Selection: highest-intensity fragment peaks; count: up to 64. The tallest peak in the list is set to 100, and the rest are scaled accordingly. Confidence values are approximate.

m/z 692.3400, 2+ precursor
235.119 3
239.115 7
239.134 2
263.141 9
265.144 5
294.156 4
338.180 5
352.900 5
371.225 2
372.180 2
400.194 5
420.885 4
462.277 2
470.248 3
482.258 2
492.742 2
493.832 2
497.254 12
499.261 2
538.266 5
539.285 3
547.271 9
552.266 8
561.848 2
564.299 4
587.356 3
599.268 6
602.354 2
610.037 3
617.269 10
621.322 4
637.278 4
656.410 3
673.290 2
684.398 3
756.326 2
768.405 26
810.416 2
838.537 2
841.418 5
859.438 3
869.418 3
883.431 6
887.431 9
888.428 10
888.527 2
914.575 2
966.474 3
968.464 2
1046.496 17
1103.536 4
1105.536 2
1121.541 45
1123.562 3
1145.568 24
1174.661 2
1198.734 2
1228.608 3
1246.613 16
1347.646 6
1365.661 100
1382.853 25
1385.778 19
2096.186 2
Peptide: HTVYDGTLPHPF
Probability: 99%
Not ruled out: none
Modifications: none
Chemical formula: C65H90N16O18
Calculated monoisotopic mass: 1382.6619 Da
Error: +2.6 ppm
Intensity explained: 45%
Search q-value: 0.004
Protein match: Low-density lipoprotein receptor-related protein 2 (Lrp2, A2ARV4)
Taxon: Mus musculus
Neutral mass: 1382.665 Da
Termini: one end was not made by the enzyme
Annotation: y2 = 263.141 | y3 = 400.194 | y4 = 497.254 | y7 = 768.405 | y8 = 883.431 | y9 = 1046.496 | y10 = 1145.568 | y11 = 1246.613 | b2 = 239.115 | b3 = 338.180 | b6 = 673.290 | b8 = 887.431 | b9^2 = 492.742 | b10 = 1121.541 | y11-18 = 1228.608 | b7-18 = 756.326 | b8-18 = 869.418 | b9-18 = 966.474 | b10-18 = 1103.536 | b10-18^2 = 552.266 | a8 = 859.438 | int(PH) = 235.119 | b8 13C = 888.428

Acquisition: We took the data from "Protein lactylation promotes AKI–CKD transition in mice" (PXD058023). Organism(s): Mus musculus. Recorded for this sample: material: kidney. The peptides result from digestion with trypsin. MS used: timsTOF Pro. Fragments with a clear isotope pattern were recalculated as singly charged ions.